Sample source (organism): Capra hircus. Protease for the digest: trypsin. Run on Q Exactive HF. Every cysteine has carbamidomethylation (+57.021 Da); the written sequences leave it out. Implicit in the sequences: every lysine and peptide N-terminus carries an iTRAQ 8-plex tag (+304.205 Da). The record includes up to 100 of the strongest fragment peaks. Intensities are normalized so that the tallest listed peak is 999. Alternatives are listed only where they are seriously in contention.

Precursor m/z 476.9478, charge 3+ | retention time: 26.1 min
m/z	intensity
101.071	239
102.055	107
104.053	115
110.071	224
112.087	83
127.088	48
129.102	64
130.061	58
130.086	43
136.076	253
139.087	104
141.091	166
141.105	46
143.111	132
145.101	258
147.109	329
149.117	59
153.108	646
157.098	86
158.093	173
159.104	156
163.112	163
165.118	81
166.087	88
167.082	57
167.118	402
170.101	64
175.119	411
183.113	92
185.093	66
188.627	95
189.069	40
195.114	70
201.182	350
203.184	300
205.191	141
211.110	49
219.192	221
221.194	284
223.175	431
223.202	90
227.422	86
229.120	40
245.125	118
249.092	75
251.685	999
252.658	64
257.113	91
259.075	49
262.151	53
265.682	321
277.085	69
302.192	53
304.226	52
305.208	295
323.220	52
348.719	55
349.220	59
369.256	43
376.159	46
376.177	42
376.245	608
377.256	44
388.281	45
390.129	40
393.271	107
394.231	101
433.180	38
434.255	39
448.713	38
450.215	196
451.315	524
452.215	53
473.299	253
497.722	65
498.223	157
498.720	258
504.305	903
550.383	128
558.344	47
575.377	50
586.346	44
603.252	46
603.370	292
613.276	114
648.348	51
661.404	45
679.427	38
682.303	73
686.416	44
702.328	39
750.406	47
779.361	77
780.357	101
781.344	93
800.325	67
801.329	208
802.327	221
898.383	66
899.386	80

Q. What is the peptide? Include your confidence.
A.
#1 AQVM[+15.9949]EVK (99%)

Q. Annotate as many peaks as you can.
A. y1 (451.315) | y2 (550.383) | y3 (679.427) | b1 (376.245) | b2 (504.305) | b3 (603.370) | b4 (750.406) | b3-NH3 (586.346) | a3 (575.377) | immonium Q (101.071) | immonium E (102.055) | immonium M (104.053) | whole tag (305.208)

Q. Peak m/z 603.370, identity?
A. The peak at m/z 603.370 is the ion b3, which here means the first 3 residues (AQV), charge 1+.

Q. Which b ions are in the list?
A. b1, b2, b3 and b4.